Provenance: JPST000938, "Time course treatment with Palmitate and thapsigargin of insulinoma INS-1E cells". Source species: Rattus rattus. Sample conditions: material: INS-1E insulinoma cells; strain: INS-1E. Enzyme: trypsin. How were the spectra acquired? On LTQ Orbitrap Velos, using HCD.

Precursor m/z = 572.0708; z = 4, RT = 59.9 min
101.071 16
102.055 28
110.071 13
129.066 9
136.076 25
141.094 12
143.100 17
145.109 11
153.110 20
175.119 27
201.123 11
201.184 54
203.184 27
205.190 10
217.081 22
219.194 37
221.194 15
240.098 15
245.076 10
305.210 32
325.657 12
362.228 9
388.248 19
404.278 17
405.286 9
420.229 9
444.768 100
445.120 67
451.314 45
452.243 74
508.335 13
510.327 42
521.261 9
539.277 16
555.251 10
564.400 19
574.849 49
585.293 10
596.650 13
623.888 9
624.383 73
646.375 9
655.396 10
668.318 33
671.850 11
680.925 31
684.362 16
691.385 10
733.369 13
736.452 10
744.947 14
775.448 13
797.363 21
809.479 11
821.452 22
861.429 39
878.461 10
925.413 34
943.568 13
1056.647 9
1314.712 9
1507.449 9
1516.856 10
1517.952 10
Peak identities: y1 451.314; y2 564.400; y6++ 510.327; y7++ 574.849; y8++ 624.383; y9++ 680.925; y10++ 744.947; y11++ 809.479; b1 452.243; b2 539.277; b3 668.318; b4 797.363; b5 925.413; b12++ 861.429; y10-NH3++ 736.452; b2-H2O 521.261; b4-CH4SO 733.369; int SE 217.081; Imm-Q 101.071; Imm-E 102.055; intact tag 305.210
Putative peptide: (itraq8)-M(ox)SEEQLVELRADIK(itraq8), 99%
Modified residues: an iTRAQ 8-plex tag on the N-terminus, oxidation on M1 and an iTRAQ 8-plex tag on K14; Mass error: -0.7 ppm; Bond coverage: 10 of 13; Neutral mass: 2284.254 Da; Residues the ladder does not order: L9-D12